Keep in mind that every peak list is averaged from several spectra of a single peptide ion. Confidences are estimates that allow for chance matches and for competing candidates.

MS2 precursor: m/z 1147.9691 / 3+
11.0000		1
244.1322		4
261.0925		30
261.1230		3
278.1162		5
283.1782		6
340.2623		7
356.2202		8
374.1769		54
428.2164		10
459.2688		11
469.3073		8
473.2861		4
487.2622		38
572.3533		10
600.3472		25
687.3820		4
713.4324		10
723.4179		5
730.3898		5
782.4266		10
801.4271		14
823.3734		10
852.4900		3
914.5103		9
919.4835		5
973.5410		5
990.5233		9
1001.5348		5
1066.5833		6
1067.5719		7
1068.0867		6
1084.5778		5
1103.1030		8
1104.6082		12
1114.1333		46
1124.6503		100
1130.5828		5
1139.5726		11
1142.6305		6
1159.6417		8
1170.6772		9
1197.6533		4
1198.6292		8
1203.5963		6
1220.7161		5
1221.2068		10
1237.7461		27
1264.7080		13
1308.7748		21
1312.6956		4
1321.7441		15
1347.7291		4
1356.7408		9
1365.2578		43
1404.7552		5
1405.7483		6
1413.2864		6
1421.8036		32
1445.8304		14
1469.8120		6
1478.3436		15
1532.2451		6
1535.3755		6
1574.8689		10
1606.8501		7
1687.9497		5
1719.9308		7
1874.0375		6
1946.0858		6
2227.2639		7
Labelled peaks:
b2	261.0925
internal PGK	283.1782
internal LLL	340.2623
internal ELL	356.2202
b3	374.1769
a4	459.2688
internal ELLL	469.3073
y4	473.2861
b4	487.2622
a5	572.3533
b5	600.3472
b6	713.4324
y13^2	723.4179
y6	730.3898
y7	801.4271
b8	914.5103
a9	973.5410
b18-NH3^2	990.5233
b9	1001.5348
b19^2	1067.5719
b19^2 M+1	1068.0867
b10-H2O	1084.5778
b20^2	1103.1030
y20^2	1114.1333
y10	1124.6503
b21^2	1159.6417
y21^2	1170.6772
b11-H2O	1197.6533
b11-NH3	1198.6292
y11-NH3	1220.7161
y22^2	1221.2068
y11	1237.7461
b23^2	1264.7080
y12	1308.7748
y24^2	1321.7441
y25^2	1365.2578
y26-NH3^2	1413.2864
y26^2	1421.8036
y13	1445.8304
y27-NH3^2	1469.8120
y27^2	1478.3436
y14	1574.8689
y15	1687.9497
y16	1874.0375
y20	2227.2639
Ranking:
* MELLLLSNSTLPGKAWLEHALPLIAEQLQGR (0.99)
Modifications: none; Calculated monoisotopic mass: 3440.8854 Da; Intensity explained: 81%; Protein: Peptidase E (pepE, P0A7C6); Species: Escherichia coli

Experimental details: The sample was taken from Escherichia coli. Which fragmentation method? HCD.